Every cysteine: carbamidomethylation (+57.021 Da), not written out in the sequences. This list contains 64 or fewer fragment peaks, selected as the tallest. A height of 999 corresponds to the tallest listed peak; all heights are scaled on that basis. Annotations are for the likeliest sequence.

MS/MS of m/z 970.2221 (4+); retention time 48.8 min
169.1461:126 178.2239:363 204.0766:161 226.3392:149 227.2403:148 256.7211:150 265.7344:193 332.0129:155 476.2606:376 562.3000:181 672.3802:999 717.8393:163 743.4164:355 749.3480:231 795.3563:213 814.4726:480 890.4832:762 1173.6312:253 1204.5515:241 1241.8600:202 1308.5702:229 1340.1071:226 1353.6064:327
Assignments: y4 (476.26) | y6 (672.38) | y7 (743.42) | b8 (795.36) | y8 (890.48) | y11 (1173.63) | b24 2+ (1204.55) | b13 (1308.57)
Assignment: SASSEHPVPDSVDVPAPEHPAAETPEAPSVFAPVPGFR - low, 60%
Measured neutral mass: 3876.859 Da

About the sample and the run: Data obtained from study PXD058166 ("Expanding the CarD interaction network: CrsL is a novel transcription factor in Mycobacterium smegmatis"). Species of origin: Mycolicibacterium smegmatis. The sample: material: cells; genotype: CarD-FLAG; treatment: anhydrotetracycline induction; dose: 1 ng/mL anhydrotetracycline; time: stationary phase (24 h); medium: Middlebrook 7H9 with 0.2% glycerol and 0.05% Tween 80; extract: anti-FLAG immunoprecipitation eluate. Digested with trypsin. The fragmentation method was HCD, and the measurements were made on Orbitrap Fusion Lumos.